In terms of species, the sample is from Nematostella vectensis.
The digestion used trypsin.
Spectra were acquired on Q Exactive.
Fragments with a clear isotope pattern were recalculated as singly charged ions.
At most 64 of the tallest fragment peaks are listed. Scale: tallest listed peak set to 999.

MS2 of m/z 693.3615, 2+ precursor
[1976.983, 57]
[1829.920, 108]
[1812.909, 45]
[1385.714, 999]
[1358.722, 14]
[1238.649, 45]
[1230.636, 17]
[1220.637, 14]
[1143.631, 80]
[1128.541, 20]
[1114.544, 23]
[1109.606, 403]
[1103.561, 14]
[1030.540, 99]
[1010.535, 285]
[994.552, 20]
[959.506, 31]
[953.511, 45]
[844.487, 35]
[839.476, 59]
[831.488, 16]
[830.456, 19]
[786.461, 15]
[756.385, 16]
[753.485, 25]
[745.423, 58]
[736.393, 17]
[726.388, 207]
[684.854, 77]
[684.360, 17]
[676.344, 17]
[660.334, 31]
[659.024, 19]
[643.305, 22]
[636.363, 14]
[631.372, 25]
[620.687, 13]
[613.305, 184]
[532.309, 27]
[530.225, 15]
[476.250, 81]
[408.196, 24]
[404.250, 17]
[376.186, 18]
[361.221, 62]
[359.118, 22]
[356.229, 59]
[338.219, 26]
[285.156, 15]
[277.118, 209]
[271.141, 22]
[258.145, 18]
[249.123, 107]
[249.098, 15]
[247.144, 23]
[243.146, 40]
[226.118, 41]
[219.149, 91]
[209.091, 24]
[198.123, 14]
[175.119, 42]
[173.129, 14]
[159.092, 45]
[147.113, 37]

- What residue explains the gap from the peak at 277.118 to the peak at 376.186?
  A difference of 99.068 is observed; it matches valine (V), residue mass 99.068.

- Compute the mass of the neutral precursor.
  Neutral mass = 2 × (m/z − 1.00728) = 1384.708 Da.

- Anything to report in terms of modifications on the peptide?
  The answer is no.

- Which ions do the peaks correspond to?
  175.119 y1 | 361.221 y3 | 476.250 y4 | 613.305 y5 | 726.388 y6 | 839.476 y7 | 953.511 y8 | 1010.535 y9 | 1109.606 y10 | 1238.649 y11 | 277.118 b2 | 376.186 b3 | 660.334 b6 | 1220.637 y11-H2O | 530.225 b5-NH3 | 643.305 b6-NH3 | 249.123 a2 | 684.360 prec-H2O++ | 684.854 prec-NH3++ | 1385.714 prec | 271.141 int. VGN | 285.156 int. GNI

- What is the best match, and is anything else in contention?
  FEVGNILHDSVR - almost certain